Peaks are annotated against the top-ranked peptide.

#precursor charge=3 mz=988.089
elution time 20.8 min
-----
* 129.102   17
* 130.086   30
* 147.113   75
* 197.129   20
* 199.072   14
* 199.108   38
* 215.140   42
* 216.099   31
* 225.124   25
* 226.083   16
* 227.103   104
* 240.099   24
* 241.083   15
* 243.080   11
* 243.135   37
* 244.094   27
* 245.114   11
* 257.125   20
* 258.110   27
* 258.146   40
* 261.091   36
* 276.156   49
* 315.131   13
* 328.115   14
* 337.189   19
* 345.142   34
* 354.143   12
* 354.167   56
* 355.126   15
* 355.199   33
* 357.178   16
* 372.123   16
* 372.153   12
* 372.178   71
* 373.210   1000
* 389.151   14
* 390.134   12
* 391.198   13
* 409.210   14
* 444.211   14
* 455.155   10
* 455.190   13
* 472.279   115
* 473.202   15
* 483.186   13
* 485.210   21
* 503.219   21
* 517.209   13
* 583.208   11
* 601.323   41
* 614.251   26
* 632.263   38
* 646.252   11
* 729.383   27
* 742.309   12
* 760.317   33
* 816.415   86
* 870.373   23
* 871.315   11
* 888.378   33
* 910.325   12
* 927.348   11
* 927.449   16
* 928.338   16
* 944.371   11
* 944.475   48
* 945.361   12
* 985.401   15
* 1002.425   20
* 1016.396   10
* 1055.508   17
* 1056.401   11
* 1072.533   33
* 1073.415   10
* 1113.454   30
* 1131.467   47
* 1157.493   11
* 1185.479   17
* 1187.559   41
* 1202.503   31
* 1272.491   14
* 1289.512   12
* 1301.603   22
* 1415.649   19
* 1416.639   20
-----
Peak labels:
m/z 147.113: y1
m/z 276.156: y2
m/z 373.210: y3
m/z 472.279: y4
m/z 601.323: y5
m/z 729.383: y6
m/z 816.415: y7
m/z 944.475: y8
m/z 1072.533: y9
m/z 1187.559: y10
m/z 1301.603: y11
m/z 1415.649: y12
m/z 243.135: b2
m/z 372.178: b3
m/z 503.219: b4
m/z 632.263: b5
m/z 760.317: b6
m/z 888.378: b7
m/z 1002.425: b8
m/z 1131.467: b9
m/z 1202.503: b10
m/z 129.102: y1-H2O
m/z 130.086: y1-NH3
m/z 258.146: y2-H2O
m/z 355.199: y3-H2O
m/z 927.449: y8-NH3
m/z 1055.508: y9-NH3
m/z 1157.493: y20-NH3^2
m/z 225.124: b2-H2O
m/z 354.167: b3-H2O
m/z 485.210: b4-H2O
m/z 614.251: b5-H2O
m/z 742.309: b6-H2O
m/z 870.373: b7-H2O
m/z 985.401: b8-NH3
m/z 1113.454: b9-H2O
m/z 1185.479: b10-NH3
m/z 215.140: a2
m/z 197.129: VP internal
m/z 199.108: PE-CO internal
m/z 216.099: QS internal
m/z 226.083: NE-H2O internal
m/z 227.103: PE internal
m/z 240.099: EQ-H2O internal
m/z 243.080: EM-H2O internal
m/z 244.094: NE internal
m/z 257.125: QQ internal
m/z 258.110: EQ internal
m/z 261.091: EM internal
m/z 315.131: NEA internal
m/z 345.142: SQE internal
m/z 354.143: QNE-H2O internal
m/z 357.178: QEV internal
m/z 372.123: EME-H2O internal
m/z 372.153: QNE internal
m/z 389.151: MEQ internal
m/z 390.134: EME internal
m/z 444.211: SQEV internal
m/z 473.202: QSQE internal
m/z 517.209: MEQQ internal
Peptide: ELEMEQQNEASEENNDQQSQEVPEK
Probability correct: 99%
Modified residues: none | Formula: C117H184N34O54S | Calculated mass: 2961.2418 Da | Share of listed intensity explained: 90% | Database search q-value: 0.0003 | Source protein: Histone-lysine N-methyltransferase SETD5 (SETD5, Q9C0A6) | Protein positions: 448-472 | Taxon: Homo sapiens | Observed mass: 2961.245 Da | Order taken from the database: E1-L2, S11-E13

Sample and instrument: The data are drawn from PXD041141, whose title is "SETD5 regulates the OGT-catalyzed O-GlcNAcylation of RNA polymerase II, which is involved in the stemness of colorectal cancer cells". This one is from Homo sapiens. Experimental condition: strain: HEK293T; material: cells, anti-FLAG immunoprecipitate (SETD5 gel band); genotype: Flag-SETD5 and OGT overexpression; treatment: Thiamet-G (OGA inhibitor); extract: anti-FLAG immunoprecipitation, in-gel tryptic digest. Cleaved with trypsin. Fragmentation by HCD; spectra measured on Orbitrap Fusion Lumos.